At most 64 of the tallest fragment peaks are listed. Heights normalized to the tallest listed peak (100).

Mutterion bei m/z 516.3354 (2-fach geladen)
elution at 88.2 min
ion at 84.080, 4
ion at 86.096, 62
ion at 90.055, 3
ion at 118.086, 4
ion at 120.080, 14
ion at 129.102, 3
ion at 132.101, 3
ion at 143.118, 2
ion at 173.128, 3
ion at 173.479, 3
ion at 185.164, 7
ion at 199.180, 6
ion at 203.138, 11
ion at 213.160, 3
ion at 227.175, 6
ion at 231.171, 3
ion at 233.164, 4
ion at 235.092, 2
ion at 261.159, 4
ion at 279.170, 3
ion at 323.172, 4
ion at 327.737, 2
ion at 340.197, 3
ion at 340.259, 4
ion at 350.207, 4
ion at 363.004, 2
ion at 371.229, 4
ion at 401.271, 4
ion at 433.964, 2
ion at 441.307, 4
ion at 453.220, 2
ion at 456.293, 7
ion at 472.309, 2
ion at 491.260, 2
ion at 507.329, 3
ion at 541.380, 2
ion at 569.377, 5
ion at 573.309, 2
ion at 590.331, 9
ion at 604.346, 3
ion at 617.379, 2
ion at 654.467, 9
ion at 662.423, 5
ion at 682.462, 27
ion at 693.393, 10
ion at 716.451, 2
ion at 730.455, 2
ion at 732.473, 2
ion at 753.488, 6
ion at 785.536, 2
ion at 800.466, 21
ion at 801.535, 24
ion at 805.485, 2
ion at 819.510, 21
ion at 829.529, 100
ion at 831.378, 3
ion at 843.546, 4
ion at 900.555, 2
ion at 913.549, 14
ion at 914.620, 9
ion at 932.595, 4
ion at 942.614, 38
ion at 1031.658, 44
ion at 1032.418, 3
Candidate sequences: {"VLSRLLFIA": "confident, 99%"}
Mods: none
Formula: C50H86N12O11
Calculated mass: 1030.6539 Da
Error: +2.3 ppm
Explained intensity: 73%
Backbone bonds with an ion: 8 of 8
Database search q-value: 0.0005
Organism: Homo sapiens
Neutral mass: 1030.656 Da
Residues whose order the peaks leave open: none
Fragment assignments:
  86.096 Imm-L/I
  90.055 y1
  120.080 Imm-F
  185.164 a2
  199.180 internal-LL-CO
  203.138 y2
  213.160 b2
  227.175 internal-LL
  233.164 internal-LF-CO
  261.159 internal-LF
  350.207 y3
  456.293 b4
  507.329 precursor-H2O++
  541.380 a5
  569.377 b5
  654.467 a6
  682.462 b6
  732.473 y6
  801.535 a7
  819.510 y7
  829.529 b7
  914.620 a8
  932.595 y8
  942.614 b8
  1031.658 precursor

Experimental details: Organism of origin: Homo sapiens. Conditions of this sample: run type: fraction series; strain: SK-N-MC expressing HLA-A*02:01; material: cells; health: Ewing sarcoma; treatment: untreated; extract: HLA class I peptides (bb7.2 immunoprecipitation); fraction: 8. Prep note: protease digestion skipped. Analysis was carried out on Orbitrap Fusion.